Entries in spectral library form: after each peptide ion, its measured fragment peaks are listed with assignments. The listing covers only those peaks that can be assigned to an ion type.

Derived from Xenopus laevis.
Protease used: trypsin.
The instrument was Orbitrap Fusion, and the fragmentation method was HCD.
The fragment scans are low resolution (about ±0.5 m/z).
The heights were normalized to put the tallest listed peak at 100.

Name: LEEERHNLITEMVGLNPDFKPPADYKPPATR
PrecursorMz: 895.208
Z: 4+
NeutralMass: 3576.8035
mz_values: [215.1,243.1,454.8,511.3,541.2,558.2,567.3,605.5,606.9,618.2,682.9,744.6,748.5,797.8,826.5,850.6,907.5,940.3,992.7,1003.4,1004.3,1042.2,1046.2,1115.5,1172.4,1212.5,1213.5]
intensity_values: [36.7,17.5,42.0,49.1,54.9,28.0,33.5,19.8,76.2,25.0,100.0,19.8,77.8,27.3,41.9,78.7,31.4,21.9,76.8,99.7,43.4,23.2,21.4,17.5,19.7,80.8,58.5]
ann: ["a2","b2","b7++","b8++","y5","y10++","y15+++","y16+++","y11++","b10++","b11++","y13++","b12++","b13++","b14++","y15++","y16++","b16++","y18++","b8-H2O","b8-H2O isotope","y19++","b18++","y10","y21++","y11","y11 isotope"]
Posterior probability: 99%

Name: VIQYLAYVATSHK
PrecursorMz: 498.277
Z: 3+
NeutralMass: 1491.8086
mz_values: [136.0,147.1,185.2,213.1,284.1,341.1,371.2,472.1,504.1,525.1,543.2,544.2,589.3,631.9,642.3,643.2,787.2,805.3,806.3,858.4,876.3,877.4,972.4,989.4,990.4,1134.4,1135.4,1152.5,1153.5]
intensity_values: [100.0,12.9,99.3,20.8,29.2,16.5,18.5,23.8,8.5,15.9,65.7,16.9,6.3,31.8,45.9,17.5,5.0,40.4,12.4,5.6,48.4,20.2,2.1,29.5,15.7,3.0,1.3,13.7,7.0]
ann: ["Y immonium","y1","a2","b2","y2","b3","y3","y4","b4","y5-H2O","y5","y5 isotope","a5","y11-H2O++","y6","y6 isotope","y7-H2O","y7","y7 isotope","y8-H2O","y8","y8 isotope","y9-NH3","y9","y9 isotope","y10-H2O","y10-H2O isotope","y10","y10 isotope"]
Posterior probability: 99%